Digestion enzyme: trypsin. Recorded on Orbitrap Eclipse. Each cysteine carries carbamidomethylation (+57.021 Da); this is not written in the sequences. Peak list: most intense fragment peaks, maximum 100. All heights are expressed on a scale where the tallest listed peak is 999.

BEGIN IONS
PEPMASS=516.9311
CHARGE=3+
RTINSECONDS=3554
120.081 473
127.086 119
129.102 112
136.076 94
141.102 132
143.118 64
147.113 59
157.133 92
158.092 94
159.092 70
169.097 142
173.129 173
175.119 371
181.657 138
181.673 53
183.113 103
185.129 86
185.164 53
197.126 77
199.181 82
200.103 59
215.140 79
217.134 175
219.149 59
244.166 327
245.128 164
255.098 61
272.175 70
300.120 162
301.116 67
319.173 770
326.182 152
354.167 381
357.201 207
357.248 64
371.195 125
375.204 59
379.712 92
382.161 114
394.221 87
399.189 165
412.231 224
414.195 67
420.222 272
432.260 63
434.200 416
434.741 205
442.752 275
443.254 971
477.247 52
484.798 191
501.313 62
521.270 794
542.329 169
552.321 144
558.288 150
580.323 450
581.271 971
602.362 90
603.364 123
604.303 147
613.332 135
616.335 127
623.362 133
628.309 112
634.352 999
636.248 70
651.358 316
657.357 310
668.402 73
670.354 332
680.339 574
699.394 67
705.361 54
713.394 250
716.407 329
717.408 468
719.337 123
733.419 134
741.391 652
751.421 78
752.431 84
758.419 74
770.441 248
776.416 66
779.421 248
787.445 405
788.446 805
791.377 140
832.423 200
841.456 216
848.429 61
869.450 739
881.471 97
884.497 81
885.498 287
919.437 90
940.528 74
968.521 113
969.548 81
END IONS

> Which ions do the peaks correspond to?
120.081 (imm(F)), 158.092 (y1-NH3+), 175.119 (y1+), 199.181 (a2+), 245.128 (y2-NH3+), 319.173 (y3+), 371.195 (b7++), 375.204 (internal QVF), 434.200 (y4+), 581.271 (y5+), 613.332 (b5+), 670.354 (b6+), 680.339 (y6+), 713.394 (a7+), 741.391 (b7+), 791.377 (y7-NH3+), 841.456 (a8+), 869.450 (b8+), 919.437 (y9-NH3+), 940.528 (a9+), 968.521 (b9+)

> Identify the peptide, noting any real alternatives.
LLRDDGAQVFDGSR, confident, 99%
Further peaks fit a co-eluting peptide: RPGTPAAQLDGQLPK, charge 3, m/z 516.95; its peaks: 147.113 (y1+), 244.166 (y2+), 357.248 (y3+), 412.231 (b4+), 542.329 (y5+), 580.323 (b6+), 651.358 (b7+), 657.357 (y6+), 770.441 (y7+), 779.421 (b8+)